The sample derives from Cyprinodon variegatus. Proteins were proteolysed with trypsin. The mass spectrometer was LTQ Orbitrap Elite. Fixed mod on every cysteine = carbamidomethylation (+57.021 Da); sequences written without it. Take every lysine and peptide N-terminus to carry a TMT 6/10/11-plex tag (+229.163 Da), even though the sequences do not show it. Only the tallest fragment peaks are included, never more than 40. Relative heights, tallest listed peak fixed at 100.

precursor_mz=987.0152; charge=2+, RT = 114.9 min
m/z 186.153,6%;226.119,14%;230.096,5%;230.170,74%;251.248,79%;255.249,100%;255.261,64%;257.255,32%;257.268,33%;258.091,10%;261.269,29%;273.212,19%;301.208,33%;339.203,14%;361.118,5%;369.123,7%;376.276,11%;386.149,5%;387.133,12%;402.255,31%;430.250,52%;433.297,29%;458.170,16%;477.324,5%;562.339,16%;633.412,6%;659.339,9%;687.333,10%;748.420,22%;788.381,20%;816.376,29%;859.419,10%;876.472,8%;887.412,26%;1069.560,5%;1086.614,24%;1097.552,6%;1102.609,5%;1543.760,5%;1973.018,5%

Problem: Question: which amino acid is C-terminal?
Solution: K, lysine.

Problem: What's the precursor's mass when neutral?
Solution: A neutral mass of 1972.016 Da follows from (m/z − 1.00728) × 2.

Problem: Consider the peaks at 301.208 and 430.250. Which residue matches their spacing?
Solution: Observed difference: 129.042. Matching residue: glutamate (E). Residue mass: 129.043.

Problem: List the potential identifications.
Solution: AEPCEAPLQWEGK
Est. probability: 99%
Lower-ranked matches: none

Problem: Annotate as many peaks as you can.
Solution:
y(1)	376.276
y(2)	433.297
y(3)	562.339
y(4)	748.420
y(5)	876.472
y(7)	1086.614
b(1)	301.208
b(2)	430.250
b(4)	687.333
b(5)	816.376
b(6)	887.412
b(8)	1097.552
a(1)	273.212
a(2)	402.255
a(4)	659.339
a(5)	788.381
a(6)	859.419
a(8)	1069.560
p	1973.018
internal PLQ	339.203
internal CEA	361.118
internal EPC-H2O	369.123
internal EPC	387.133
internal PCEA	458.170
whole tag	230.170

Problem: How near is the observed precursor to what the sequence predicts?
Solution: The m/z should be 987.0138 in theory, so the error is +1.4 ppm.

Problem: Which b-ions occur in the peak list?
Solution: b1, b2, b4, b5, b6 and b8.

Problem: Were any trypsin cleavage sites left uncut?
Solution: No missed cleavages.

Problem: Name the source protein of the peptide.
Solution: Mammalian ependymin-related protein 1 (A0A3Q2CS84), residues 28 to 40.